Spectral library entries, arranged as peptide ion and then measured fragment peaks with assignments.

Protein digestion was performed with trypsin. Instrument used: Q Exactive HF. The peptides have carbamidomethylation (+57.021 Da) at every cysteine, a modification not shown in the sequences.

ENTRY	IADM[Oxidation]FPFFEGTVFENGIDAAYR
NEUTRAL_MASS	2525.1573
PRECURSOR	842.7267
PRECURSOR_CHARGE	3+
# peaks
175.119:43 <y1>|197.129:16|201.123:20 <TV internal>|215.140:19|217.134:14 <FP-28 internal>|
219.149:12|225.122:6|228.134:11|229.119:11 <ID internal>|231.170:20|
235.108:12 <AY internal>|240.133:11|242.149:13|243.133:7|245.129:22 <FP internal>|
249.123:19 <FE-28 internal>|252.096:11|259.092:13|262.118:10|263.069:17 <DM[Oxidation] internal>|
270.108:6|277.119:28 <FE internal>|286.139:15 <GID internal>|293.112:17|300.156:22 <b3>|
303.064:10|318.180:7|321.154:14 <y2-17>|334.105:17 <ADM[Oxidation] internal>|338.182:13 <y2>|
340.151:12|357.175:35 <GIDA internal>|392.195:13 <y3-17>|409.217:16 <y3>|410.139:9 <DM[Oxidation]F internal>|
422.155:6|459.224:7|480.256:85 <y4>|481.176:13 <ADM[Oxidation]F internal>|521.239:22 <PFFE internal>|
566.264:13 <a5>|578.253:6 <y5-17>|594.256:25 <b5>|595.279:62 <y5>|660.336:6|
661.297:28|708.361:18 <y6>|732.361:15|765.387:57 <y7>|774.397:7|
838.376:32 <b7>|862.410:19 <y8-17>|868.371:13|879.431:68 <y8>|902.464:20|
955.534:21|985.443:16 <b8>|991.449:18 <y9-17>|1008.471:49 <y9>|1138.525:23 <y10-17>|
1155.541:100 <y10>|1161.602:17|1254.583:19|1255.568:15
Chance of being right: 99%

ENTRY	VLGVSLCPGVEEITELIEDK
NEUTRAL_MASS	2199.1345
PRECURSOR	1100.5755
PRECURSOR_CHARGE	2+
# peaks
159.091:9|171.113:8|175.118:21|185.129:9|185.165:35 <a2>|
197.128:9|199.180:11|201.122:21|213.086:10|213.159:40 <b2>|
215.138:9|218.149:8|226.117:11|228.133:10|240.096:24|
242.148:9|243.133:19|244.092:8|244.128:23 <y2-18>|244.164:24|
258.109:34|259.091:8|262.140:11 <y2>|270.149:8|270.180:76 <b3>|
271.180:8|282.181:17|325.186:11|329.183:8|339.202:37|
341.253:24|353.181:42|357.210:19 <LGVS internal>|371.192:10|383.191:19 <PGVE internal>|
391.184:25 <y3>|452.285:25|470.293:8|494.224:7|504.267:8 <y4>|
512.234:11 <PGVEE internal>|532.264:8|612.319:8|617.347:22 <y5>|625.317:22 <PGVEEI internal>|
708.344:11|726.363:8|736.370:9 <y13^2>|785.347:10|847.435:25 <y7>|
855.404:28|960.509:9 <y8>|968.490:34|1081.576:8|1089.579:8 <y9>|
1218.591:21 <y10>|1219.615:18|1273.629:8|1325.641:9|1374.685:11 <y12>|
1471.755:100 <y13>|1631.767:23 <y14>|1676.818:9|1831.854:17
Chance of being right: 95%

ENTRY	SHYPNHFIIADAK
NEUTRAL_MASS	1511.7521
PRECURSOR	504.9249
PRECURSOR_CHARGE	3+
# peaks
110.072:50 <imm. H>|120.081:100 <imm. F>|129.102:59 <y1-18>|130.086:25 <y1-17>|133.043:10|
136.076:31 <imm. Y>|147.113:40 <y1>|157.097:6|157.133:32 <IA-28 internal>|159.091:18|
162.022:6|171.112:7|173.128:8|175.119:23|179.049:24|
185.092:7|185.128:21 <IA internal>|185.165:8|187.108:10|187.144:8|
197.105:9 <a2>|197.124:7|199.180:32 <II-28 internal>|200.140:8 <y2-18>|201.123:10 <y2-17>|
208.071:11|215.139:9|218.150:40 <y2>|225.098:53 <b2>|227.175:11 <II internal>|
233.164:11 <FI-28 internal>|240.134:7|249.122:27|249.158:8|261.158:6 <FI internal>|
262.150:8|277.119:18|300.154:6 <IAD internal>|305.182:7|333.181:10 <y3>|
354.665:11|368.662:15 <b6^2>|388.161:25 <b3>|404.213:10 <y4>|442.193:6 <b7^2>|
507.238:8|517.299:9 <y5>|522.304:12|546.301:7|555.231:10|
599.252:7 <b5>|620.327:9|630.384:8 <y6>|632.324:7|654.302:11|
694.355:17|731.393:10|733.411:10|736.312:8 <b6>|783.346:27|
795.398:8|823.391:23|894.431:14|910.508:6
Chance of being right: 99%